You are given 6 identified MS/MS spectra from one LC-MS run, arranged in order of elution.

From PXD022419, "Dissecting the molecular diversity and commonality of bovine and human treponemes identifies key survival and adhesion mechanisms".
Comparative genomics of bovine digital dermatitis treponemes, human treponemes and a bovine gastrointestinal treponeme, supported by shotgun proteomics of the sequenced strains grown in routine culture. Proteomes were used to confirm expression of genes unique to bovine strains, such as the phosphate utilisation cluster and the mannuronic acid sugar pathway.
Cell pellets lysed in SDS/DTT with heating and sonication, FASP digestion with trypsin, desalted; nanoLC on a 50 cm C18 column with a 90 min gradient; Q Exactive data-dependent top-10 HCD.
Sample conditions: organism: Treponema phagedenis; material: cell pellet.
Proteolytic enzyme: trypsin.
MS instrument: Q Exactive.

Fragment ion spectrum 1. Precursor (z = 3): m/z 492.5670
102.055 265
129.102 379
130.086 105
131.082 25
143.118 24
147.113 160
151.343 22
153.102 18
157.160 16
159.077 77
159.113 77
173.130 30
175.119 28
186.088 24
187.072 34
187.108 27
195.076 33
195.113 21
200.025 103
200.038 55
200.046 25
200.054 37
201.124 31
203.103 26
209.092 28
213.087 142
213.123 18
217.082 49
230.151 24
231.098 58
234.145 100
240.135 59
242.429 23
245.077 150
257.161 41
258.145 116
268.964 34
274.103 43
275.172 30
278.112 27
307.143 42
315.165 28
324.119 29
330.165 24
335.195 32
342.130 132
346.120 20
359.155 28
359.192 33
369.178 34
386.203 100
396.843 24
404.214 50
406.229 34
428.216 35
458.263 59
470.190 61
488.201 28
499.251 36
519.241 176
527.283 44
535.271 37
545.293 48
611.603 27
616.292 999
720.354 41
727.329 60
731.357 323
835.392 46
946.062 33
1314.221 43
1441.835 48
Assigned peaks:
m/z 147.113: y1
m/z 275.172: y2
m/z 404.214: y3
m/z 519.241: y4
m/z 616.292: y5
m/z 230.151: b2
m/z 359.192: b3
m/z 458.263: b4
m/z 545.293: b5
m/z 731.357: b7
m/z 129.102: y1-H2O
m/z 130.086: y1-NH3
m/z 257.161: y2-H2O
m/z 258.145: y2-NH3
m/z 386.203: y3-H2O
m/z 727.329: y6-H2O
m/z 213.123: b2-NH3
m/z 527.283: b5-H2O
m/z 131.082: internal SA-CO
m/z 159.077: internal SA
m/z 159.113: internal VS-CO
m/z 187.072: internal AD
m/z 187.108: internal VS
m/z 203.103: internal TE-CO
m/z 213.087: internal PD
m/z 217.082: internal DE-CO
m/z 231.098: internal TE
m/z 245.077: internal DE
m/z 274.103: internal SAD
m/z 324.119: internal DEP-H2O
m/z 330.165: internal TEV
m/z 342.130: internal DEP
m/z 470.190: internal PDEQ
m/z 102.055: imm. E
Matches:
  KTEVSADEPDEQK | 99%

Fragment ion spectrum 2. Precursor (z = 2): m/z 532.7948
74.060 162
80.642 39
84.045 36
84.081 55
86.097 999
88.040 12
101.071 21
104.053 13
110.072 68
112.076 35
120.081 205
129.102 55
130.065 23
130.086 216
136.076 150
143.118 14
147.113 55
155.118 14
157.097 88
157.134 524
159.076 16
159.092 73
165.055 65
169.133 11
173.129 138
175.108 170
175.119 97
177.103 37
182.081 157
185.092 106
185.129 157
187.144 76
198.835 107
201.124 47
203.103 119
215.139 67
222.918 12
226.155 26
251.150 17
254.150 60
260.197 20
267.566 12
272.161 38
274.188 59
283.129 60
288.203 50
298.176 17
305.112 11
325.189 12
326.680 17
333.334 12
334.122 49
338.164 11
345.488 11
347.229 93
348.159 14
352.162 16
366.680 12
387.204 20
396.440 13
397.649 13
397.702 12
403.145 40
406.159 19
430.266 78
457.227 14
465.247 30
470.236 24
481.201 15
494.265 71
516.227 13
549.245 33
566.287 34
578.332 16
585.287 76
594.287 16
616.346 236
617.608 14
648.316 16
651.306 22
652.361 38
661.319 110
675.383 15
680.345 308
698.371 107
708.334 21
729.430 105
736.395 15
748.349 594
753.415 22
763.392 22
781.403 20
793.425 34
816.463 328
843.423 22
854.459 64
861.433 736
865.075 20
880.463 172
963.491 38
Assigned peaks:
m/z 147.113: y1
m/z 260.197: y2
m/z 347.229: y3
m/z 494.265: y4
m/z 680.345: y5
m/z 793.425: y6
m/z 880.463: y7
m/z 185.129: b2
m/z 272.161: b3
m/z 129.102: y1-H2O
m/z 130.086: y1-NH3
m/z 430.266: y4-CH4SO
m/z 616.346: y5-CH4SO
m/z 729.430: y6-CH4SO
m/z 816.463: y7-CH4SO
m/z 254.150: b3-H2O
m/z 157.134: a2
m/z 348.159: internal M[Oxidation]SI
m/z 387.204: internal SIW
m/z 84.081: imm. K-NH3
m/z 86.097: imm. L/I
m/z 104.053: imm. M
m/z 159.092: imm. W
Matches:
  ALSIWM[Oxidation]SIK | 99%

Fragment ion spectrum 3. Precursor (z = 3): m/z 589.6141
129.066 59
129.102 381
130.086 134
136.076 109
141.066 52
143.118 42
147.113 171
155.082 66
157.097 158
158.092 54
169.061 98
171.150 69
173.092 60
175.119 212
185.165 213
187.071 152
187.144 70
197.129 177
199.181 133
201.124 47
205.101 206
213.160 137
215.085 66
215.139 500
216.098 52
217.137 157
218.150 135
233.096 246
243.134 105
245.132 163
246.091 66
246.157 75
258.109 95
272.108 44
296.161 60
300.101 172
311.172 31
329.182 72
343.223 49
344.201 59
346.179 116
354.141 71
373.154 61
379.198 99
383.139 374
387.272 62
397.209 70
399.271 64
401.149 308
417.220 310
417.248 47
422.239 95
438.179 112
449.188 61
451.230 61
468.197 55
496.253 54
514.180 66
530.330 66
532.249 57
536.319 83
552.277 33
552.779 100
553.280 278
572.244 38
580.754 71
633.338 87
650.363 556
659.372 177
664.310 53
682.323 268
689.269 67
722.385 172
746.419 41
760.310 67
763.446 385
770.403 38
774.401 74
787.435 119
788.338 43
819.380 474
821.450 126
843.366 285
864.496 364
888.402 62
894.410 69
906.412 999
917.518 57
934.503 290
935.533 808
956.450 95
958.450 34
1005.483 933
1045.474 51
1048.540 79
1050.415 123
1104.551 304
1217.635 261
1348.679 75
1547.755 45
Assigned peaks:
m/z 147.113: y1
m/z 218.150: y2
m/z 422.239: y4
m/z 553.280: y5
m/z 682.323: y6
m/z 819.380: y7
m/z 906.412: y8
m/z 1005.483: y9
m/z 1104.551: y10
m/z 552.779: y10++
m/z 1217.635: y11
m/z 1348.679: y12
m/z 187.071: b2
m/z 129.102: y1-H2O
m/z 130.086: y1-NH3
m/z 201.124: y2-NH3
m/z 664.310: y6-H2O
m/z 888.402: y8-H2O
m/z 169.061: b2-H2O
m/z 300.101: b3-H2O
m/z 401.149: b4-H2O
m/z 344.201: internal MLV
m/z 346.179: internal TML
m/z 354.141: internal SHE
Matches:
  EGMTMLVVSHEMGFAK | 99%
Likely also present: MNFQEILER [z=2] - y1 175.119, b2 246.091, y3 417.248, y4 530.330, y5 659.372, y6 787.435, y7 934.503, y8 1048.540

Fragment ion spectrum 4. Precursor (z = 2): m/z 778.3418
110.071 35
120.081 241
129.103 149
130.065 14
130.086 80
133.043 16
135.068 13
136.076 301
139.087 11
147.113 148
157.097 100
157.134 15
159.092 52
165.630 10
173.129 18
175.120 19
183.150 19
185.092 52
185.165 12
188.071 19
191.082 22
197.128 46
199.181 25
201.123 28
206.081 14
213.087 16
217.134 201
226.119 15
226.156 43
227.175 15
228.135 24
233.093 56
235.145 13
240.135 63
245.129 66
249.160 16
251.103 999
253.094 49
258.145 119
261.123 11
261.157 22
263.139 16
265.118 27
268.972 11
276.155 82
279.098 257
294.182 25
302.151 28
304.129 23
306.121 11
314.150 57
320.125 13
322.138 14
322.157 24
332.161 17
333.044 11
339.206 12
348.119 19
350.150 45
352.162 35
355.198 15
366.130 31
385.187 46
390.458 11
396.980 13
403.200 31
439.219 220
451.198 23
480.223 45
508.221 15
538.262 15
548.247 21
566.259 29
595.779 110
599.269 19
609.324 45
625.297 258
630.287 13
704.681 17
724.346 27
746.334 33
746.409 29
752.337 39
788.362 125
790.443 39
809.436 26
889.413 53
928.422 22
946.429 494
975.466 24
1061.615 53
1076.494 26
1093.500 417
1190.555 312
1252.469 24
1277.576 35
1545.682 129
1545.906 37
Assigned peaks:
m/z 147.113: y1
m/z 276.155: y2
m/z 439.219: y3
m/z 625.297: y4
m/z 788.362: y5
m/z 889.413: y6
m/z 946.429: y7
m/z 1093.500: y8
m/z 1190.555: y9
m/z 595.779: y9++
m/z 1277.576: y10
m/z 279.098: b2
m/z 366.130: b3
m/z 129.103: y1-H2O
m/z 130.086: y1-NH3
m/z 258.145: y2-H2O
m/z 928.422: y7-H2O
m/z 630.287: y10-H2O++
m/z 348.119: b3-H2O
m/z 251.103: a2
m/z 157.097: internal SP-CO
m/z 185.092: internal SP
m/z 217.134: internal PF-CO
m/z 245.129: internal PF
m/z 265.118: internal TY
m/z 302.151: internal PFG
m/z 304.129: internal GTY-H2O
m/z 314.150: internal SPF-H2O
m/z 322.138: internal GTY
m/z 322.157: internal YW-CO
m/z 332.161: internal SPF
m/z 350.150: internal YW
m/z 403.200: internal PFGT
m/z 451.198: internal TYW
m/z 508.221: internal GTYW
m/z 566.259: internal PFGTY
m/z 752.337: internal PFGTYW
m/z 120.081: imm. F
m/z 136.076: imm. Y
m/z 159.092: imm. W
Matches:
  DYSPFGTYWYEK | 99%

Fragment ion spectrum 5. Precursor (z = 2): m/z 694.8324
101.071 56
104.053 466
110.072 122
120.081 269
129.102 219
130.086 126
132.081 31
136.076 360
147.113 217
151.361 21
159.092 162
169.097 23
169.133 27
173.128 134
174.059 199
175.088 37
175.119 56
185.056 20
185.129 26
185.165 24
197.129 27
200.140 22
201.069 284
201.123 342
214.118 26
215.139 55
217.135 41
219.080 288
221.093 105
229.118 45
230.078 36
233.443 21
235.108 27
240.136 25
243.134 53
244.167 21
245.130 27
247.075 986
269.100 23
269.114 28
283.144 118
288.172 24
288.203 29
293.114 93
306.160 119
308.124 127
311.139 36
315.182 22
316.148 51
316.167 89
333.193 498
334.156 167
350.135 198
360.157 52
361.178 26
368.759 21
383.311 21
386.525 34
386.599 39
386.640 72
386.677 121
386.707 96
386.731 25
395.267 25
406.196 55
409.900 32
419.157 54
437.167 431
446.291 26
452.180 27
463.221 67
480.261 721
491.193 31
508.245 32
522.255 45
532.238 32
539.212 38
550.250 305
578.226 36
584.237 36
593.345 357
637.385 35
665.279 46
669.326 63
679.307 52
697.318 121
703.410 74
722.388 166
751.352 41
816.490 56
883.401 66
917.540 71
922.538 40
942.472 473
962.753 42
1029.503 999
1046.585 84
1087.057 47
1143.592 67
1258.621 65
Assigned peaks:
m/z 147.113: y1
m/z 333.193: y2
m/z 480.261: y3
m/z 593.345: y4
m/z 722.388: y5
m/z 942.472: y7
m/z 1029.503: y8
m/z 247.075: b2
m/z 360.157: b3
m/z 129.102: y1-H2O
m/z 130.086: y1-NH3
m/z 315.182: y2-H2O
m/z 316.167: y2-NH3
m/z 219.080: a2
m/z 173.128: internal IS-CO
m/z 201.123: internal IS
m/z 215.139: internal EI-CO
m/z 221.093: internal GY
m/z 229.118: internal DI
m/z 243.134: internal EI
m/z 293.114: internal YE
m/z 306.160: internal FW-CO
m/z 308.124: internal SGY
m/z 316.148: internal DIS
m/z 334.156: internal FW
m/z 350.135: internal GYE
m/z 406.196: internal YEI
m/z 437.167: internal SGYE
m/z 463.221: internal GYEI
m/z 104.053: imm. M
m/z 120.081: imm. F
m/z 136.076: imm. Y
m/z 159.092: imm. W
Matches:
  MDISGYEIFWK | 99%

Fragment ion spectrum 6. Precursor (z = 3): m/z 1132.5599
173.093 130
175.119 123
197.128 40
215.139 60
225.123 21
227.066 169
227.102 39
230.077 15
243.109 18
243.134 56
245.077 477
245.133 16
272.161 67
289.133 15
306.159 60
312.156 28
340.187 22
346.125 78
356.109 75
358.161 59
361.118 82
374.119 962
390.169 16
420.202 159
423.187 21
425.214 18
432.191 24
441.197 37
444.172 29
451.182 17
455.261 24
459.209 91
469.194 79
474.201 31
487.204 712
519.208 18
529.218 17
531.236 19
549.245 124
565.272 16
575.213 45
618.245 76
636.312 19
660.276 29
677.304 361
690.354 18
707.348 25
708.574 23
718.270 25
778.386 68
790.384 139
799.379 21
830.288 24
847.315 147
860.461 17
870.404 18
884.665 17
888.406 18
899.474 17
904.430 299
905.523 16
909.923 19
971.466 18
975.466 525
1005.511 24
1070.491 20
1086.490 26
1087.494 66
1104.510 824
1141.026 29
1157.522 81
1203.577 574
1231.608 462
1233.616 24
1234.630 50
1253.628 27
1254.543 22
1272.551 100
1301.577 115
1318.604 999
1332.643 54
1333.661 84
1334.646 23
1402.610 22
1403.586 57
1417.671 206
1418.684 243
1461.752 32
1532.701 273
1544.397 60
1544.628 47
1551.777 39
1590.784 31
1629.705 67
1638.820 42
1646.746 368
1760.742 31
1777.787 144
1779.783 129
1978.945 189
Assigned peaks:
m/z 175.119: y1
m/z 565.272: y4
m/z 636.312: y5
m/z 707.348: y6
m/z 778.386: y7
m/z 1005.511: y9
m/z 1231.608: y11
m/z 1332.643: y12
m/z 1978.945: y17
m/z 1334.646: y22++
m/z 173.093: b2
m/z 272.161: b3
Matches:
  TAVINQTELFWNPEYEKTPENIAAAFQDR | 90%